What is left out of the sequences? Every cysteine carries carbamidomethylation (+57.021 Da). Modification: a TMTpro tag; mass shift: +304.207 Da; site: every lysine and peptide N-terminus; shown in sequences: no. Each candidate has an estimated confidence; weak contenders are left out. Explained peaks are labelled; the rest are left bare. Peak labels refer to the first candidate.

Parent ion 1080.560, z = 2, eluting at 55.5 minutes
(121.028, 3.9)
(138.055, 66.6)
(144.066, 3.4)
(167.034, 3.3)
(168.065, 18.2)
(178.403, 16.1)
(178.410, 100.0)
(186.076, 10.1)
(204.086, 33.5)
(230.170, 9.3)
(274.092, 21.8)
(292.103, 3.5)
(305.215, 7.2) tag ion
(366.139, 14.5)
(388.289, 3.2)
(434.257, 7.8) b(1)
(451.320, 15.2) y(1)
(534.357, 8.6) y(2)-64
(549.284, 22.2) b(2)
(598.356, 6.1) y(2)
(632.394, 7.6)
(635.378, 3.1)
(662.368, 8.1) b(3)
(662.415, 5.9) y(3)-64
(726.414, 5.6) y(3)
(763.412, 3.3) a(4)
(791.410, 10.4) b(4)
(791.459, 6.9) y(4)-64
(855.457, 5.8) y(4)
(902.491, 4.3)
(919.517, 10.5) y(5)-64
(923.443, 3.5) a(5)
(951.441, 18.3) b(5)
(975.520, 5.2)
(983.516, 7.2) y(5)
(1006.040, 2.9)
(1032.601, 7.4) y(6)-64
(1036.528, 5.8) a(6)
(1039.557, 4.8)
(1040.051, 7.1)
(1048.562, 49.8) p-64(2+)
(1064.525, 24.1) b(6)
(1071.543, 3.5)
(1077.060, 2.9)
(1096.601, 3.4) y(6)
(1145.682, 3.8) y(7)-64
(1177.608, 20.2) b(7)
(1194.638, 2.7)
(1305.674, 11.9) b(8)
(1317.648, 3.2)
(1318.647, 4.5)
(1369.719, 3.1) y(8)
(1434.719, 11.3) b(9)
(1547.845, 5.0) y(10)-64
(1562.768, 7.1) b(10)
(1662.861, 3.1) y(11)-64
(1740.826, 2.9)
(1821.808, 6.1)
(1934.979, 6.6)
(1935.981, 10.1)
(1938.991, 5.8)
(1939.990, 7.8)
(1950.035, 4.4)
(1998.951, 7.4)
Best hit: EDLECLIQEQM(+15.99)K, probability 0.99
PTMs: oxidation on M11; Calculated mass: 2159.1099 Da; Share of listed intensity explained: 43%; Protein: Gamma-adducin (ADD3, Q9UEY8); Position in protein: 69-80; Observed mass: 2159.105 Da; Order taken from the database: none

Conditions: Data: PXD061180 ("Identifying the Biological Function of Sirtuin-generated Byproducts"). Derived from Homo sapiens. The sample: strain: HCT116; material: cell lysate; extract: soluble fraction after 48-58 °C heat gradient; multiplexed treatments: water control, O-acetyl-ADP-ribose, ADP-ribose, nicotinamide, NAD, AMP (1 mM each). Digestion of the proteins employed trypsin. The mass spectrometer used was Orbitrap Fusion Lumos, with HCD as the fragmentation method.